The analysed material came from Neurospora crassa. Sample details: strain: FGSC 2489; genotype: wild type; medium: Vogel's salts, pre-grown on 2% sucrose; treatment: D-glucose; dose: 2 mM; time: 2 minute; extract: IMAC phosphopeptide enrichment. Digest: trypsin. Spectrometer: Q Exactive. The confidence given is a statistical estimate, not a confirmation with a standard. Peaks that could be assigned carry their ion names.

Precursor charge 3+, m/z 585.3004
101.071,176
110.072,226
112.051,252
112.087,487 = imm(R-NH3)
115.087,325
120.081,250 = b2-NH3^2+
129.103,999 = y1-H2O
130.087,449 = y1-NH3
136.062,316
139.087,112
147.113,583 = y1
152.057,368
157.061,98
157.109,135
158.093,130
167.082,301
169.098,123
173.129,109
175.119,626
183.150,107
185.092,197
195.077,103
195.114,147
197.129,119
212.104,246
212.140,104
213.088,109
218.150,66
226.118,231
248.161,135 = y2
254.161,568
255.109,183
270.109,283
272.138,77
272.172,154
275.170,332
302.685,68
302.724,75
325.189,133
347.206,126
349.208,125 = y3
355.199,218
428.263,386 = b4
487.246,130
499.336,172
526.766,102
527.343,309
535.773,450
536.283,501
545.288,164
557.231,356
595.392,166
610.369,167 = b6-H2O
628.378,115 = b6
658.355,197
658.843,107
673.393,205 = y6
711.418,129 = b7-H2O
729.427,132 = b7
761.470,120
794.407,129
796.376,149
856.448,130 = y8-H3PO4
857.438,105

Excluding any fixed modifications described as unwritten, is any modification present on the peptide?
Yes, specifically phosphorylation on S10.

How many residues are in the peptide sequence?
16 residues in total.

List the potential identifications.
{"RVTAVTTANS[Phospho]PNLTTK": 0.95}

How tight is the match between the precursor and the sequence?
Error +1.3 ppm vs. calculated m/z 585.2997.

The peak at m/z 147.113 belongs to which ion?
m/z 147.113, ion y1, the last residue (K), charge 1+.